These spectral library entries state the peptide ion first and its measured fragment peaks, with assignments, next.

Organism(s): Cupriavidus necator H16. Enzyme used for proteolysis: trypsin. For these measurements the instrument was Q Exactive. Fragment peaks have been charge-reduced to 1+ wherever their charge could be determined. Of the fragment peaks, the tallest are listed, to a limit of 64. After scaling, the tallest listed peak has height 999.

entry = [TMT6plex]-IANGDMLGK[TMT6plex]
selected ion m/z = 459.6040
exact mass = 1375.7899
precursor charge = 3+
102.056 <50>
104.054 <313> (imm M)
110.072 <99>
120.082 <262>
132.103 <36>
133.087 <37>
136.077 <76>
143.119 <68>
145.062 <60>
147.077 <34>
158.094 <41>
159.093 <60>
167.057 <40>
167.094 <38>
168.078 <54>
173.151 <97>
175.120 <157>
177.088 <62>
186.154 <41>
187.073 <35>
201.125 <86>
206.631 <43>
211.623 <44>
217.139 <47>
220.628 <320>
225.044 <42>
230.172 <594> (whole tag)
239.096 <36>
254.150 <34>
287.197 <44>
315.262 <109> (a1)
329.242 <80>
329.699 <36>
343.257 <230> (b1)
376.278 <319> (y1)
386.262 <49>
414.294 <176> (b2)
433.300 <999> (y2)
447.316 <44>
489.362 <67>
499.345 <41>
527.378 <38>
528.339 <81> (b3)
539.315 <34>
546.384 <212> (y3)
557.352 <128>
585.357 <75> (b4)
598.415 <70>
626.409 <36>
628.391 <173>
658.404 <35>
677.426 <35> (y4)
683.357 <47> (b5-NH3)
700.385 <948> (b5)
717.421 <46>
725.415 <64>
803.429 <43> (a6)
831.426 <135> (b6)
874.423 <78>
917.458 <64>
938.508 <35>
987.629 <81>
1033.678 <55>
1375.932 <88>
Confidence: confident

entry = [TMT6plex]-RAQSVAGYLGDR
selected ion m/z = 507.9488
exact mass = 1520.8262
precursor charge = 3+
101.072 <86> (imm Q)
102.056 <92>
110.072 <190>
112.088 <169> (imm R-NH3)
115.087 <81>
116.071 <104>
120.082 <190>
136.076 <613> (imm Y)
142.062 <394>
143.082 <90>
143.119 <104>
147.077 <86>
158.093 <242> (y1-NH3)
159.114 <78>
175.120 <999> (y1)
183.089 <174>
184.073 <759>
200.140 <99>
201.099 <84>
212.068 <91>
229.094 <968>
230.171 <478> (whole tag)
244.130 <229>
252.135 <240>
254.147 <81>
259.141 <175>
276.168 <99>
280.130 <143>
286.141 <149> (int(LGD))
288.204 <98>
297.157 <413>
317.111 <72>
342.179 <83>
347.169 <86> (y3)
368.194 <88>
371.226 <75>
376.277 <214>
389.252 <159>
450.269 <91> (b7++)
460.251 <105> (y4)
473.331 <151>
485.330 <90>
488.321 <616>
568.343 <79> (b3-NH3)
584.398 <89>
603.348 <587>
644.407 <223> (a4)
655.374 <184> (b4-NH3)
672.402 <132> (b4)
674.385 <930>
680.337 <170> (y6)
743.480 <177> (a5)
751.375 <245> (y7)
771.470 <71> (b5)
787.470 <345>
899.528 <92> (b7)
900.531 <112>
963.606 <83>
1014.615 <475>
1034.599 <218> (a8)
1034.687 <72>
1062.594 <200> (b8)
1190.731 <87>
1521.838 <538> (precursor)
Confidence: confident

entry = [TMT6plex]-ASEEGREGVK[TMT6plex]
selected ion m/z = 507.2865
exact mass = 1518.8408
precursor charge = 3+
101.072 <19>
102.056 <47> (imm E)
110.072 <26>
112.088 <34> (imm R-NH3)
113.072 <17>
115.087 <24>
134.077 <14>
136.076 <59>
143.119 <24>
145.098 <25>
158.093 <25>
165.078 <20>
173.151 <34>
175.120 <115>
183.089 <23>
186.154 <33>
197.104 <23>
230.171 <269> (whole tag)
249.161 <16>
273.214 <23> (a1)
301.209 <35> (b1)
358.230 <18>
376.277 <179> (y1)
384.189 <28>
388.240 <21> (b2)
415.252 <36>
433.298 <24>
475.346 <26> (y2)
489.293 <15> (a3)
497.789 <18>
517.283 <68> (b3)
532.367 <67> (y3)
583.379 <18>
611.374 <14>
612.375 <21>
618.332 <20> (a4)
645.848 <24>
646.323 <53> (b4)
661.410 <43> (y4)
675.356 <14> (a5)
703.343 <19> (b5)
719.415 <16>
839.455 <16>
840.456 <33>
842.425 <17> (b6-NH3)
857.461 <144>
859.451 <28> (b6)
874.534 <123> (y6)
898.606 <34>
995.577 <39>
1003.577 <56> (y7)
1011.582 <204>
1136.564 <15>
1162.592 <55>
1193.589 <28>
1209.618 <21>
1211.612 <74>
1219.651 <32> (y9)
1347.710 <84>
1359.781 <25>
1365.732 <543>
1393.729 <19>
1501.840 <22>
1519.855 <999> (precursor)
Confidence: confident